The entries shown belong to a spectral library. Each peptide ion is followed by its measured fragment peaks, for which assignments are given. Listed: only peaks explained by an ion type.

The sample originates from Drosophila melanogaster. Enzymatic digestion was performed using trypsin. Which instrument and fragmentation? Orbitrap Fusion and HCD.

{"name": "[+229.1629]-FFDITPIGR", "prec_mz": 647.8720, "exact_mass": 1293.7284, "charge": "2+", "ions": [[120.081, 11, "imm. F"], [158.092, 8, "y1-NH3"], [175.119, 30, "y1"], [215.114, 8, "y2-NH3"], [230.170, 100, "intact tag"], [232.140, 7, "y2"], [268.165, 5, "internal PIG"], [328.198, 3, "y3-NH3"], [349.243, 16, "a1"], [377.238, 24, "b1"], [425.250, 22, "y4-NH3"], [442.277, 19, "y4"], [477.234, 3, "internal FDIT"], [496.312, 4, "a2"], [524.307, 9, "b2"], [526.298, 4, "y5-NH3"], [543.324, 10, "y5"], [638.397, 3, "y6-H2O"], [638.866, 3, "parent-H2O^2"], [639.334, 97, "b3"], [656.409, 73, "y6"], [724.424, 4, "a4"], [752.419, 32, "b4"], [771.436, 12, "y7"], [825.471, 5, "a5"], [835.455, 16, "b5-H2O"], [853.466, 43, "b5"], [918.505, 25, "y8"], [1063.602, 5, "b7"]]}
Certainty: very strong

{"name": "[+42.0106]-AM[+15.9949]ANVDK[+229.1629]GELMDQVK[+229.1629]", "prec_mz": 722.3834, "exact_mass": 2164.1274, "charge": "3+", "ions": [[186.087, 2, "internal AN"], [191.085, 5, "internal M[+15.9949]A-CO"], [197.092, 12, "b2-CH4SO"], [219.080, 8, "internal M[+15.9949]A"], [230.170, 64, "intact tag"], [244.093, 5, "internal DQ"], [247.075, 3, "internal MD"], [261.090, 100, "b2"], [300.155, 3, "internal GEL"], [332.127, 17, "b3"], [333.122, 7, "internal M[+15.9949]AN"], [359.249, 2, "y1-NH3"], [375.133, 3, "internal MDQ"], [376.275, 92, "y1"], [382.172, 5, "b4-CH4SO"], [415.286, 4, "internal K[+229.1629]G"], [446.170, 11, "b4"], [473.292, 6, "internal DK[+229.1629]"], [475.344, 43, "y2"], [481.240, 5, "b5-CH4SO"], [530.313, 5, "internal DK[+229.1629]G"], [544.329, 9, "internal K[+229.1629]GE"], [545.238, 10, "b5"], [572.360, 5, "internal VDK[+229.1629]"], [585.393, 3, "y3-H2O"], [586.376, 17, "y3-NH3"], [603.403, 35, "y3"], [657.413, 4, "internal K[+229.1629]GEL"], [659.356, 19, "internal DK[+229.1629]GE"], [686.403, 4, "internal NVDK[+229.1629]"], [718.430, 39, "y4"], [744.441, 3, "y9-H2O^2"], [753.442, 9, "y9^2"], [753.943, 16, "y9^2+i"], [810.955, 9, "y10^2"], [811.457, 15, "y10^2+i"], [849.470, 22, "y5"], [860.491, 4, "y11^2"], [860.991, 7, "y11^2+i"], [917.510, 3, "y12^2"], [953.530, 11, "b7-CH4SO"], [962.554, 11, "y6"], [1017.522, 2, "b7"], [1139.587, 6, "b9-CH4SO"], [1140.591, 6, "b9-CH4SO+i"], [1148.621, 6, "y8"], [1203.585, 4, "b9"], [1204.588, 5, "b9+i"]]}
Certainty: very strong

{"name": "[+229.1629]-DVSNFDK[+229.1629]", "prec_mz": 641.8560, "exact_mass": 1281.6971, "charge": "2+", "ions": [[202.082, 2, "internal SN"], [230.170, 99, "intact tag"], [317.202, 3, "a1"], [345.197, 90, "b1"], [359.249, 2, "y1-NH3"], [376.276, 100, "y1"], [416.271, 27, "a2"], [444.266, 33, "b2"], [473.292, 1, "y2-H2O"], [474.276, 2, "y2-NH3"], [491.303, 20, "y2"], [503.303, 5, "a3"], [513.287, 3, "b3-H2O"], [531.298, 22, "b3"], [617.346, 9, "a4"], [627.330, 3, "b4-H2O"], [632.852, 9, "parent-H2O^2"], [633.345, 12, "parent-NH3^2"], [638.372, 18, "y3"], [645.341, 30, "b4"], [735.389, 4, "y4-NH3"], [752.415, 15, "y4"], [764.415, 14, "a5"], [792.410, 15, "b5"], [821.436, 3, "y5-H2O"], [839.447, 36, "y5"], [889.427, 2, "b6-H2O"], [890.410, 3, "b6-NH3"], [907.437, 58, "b6"], [920.504, 1, "y6-H2O"], [938.516, 27, "y6"]]}
Certainty: very strong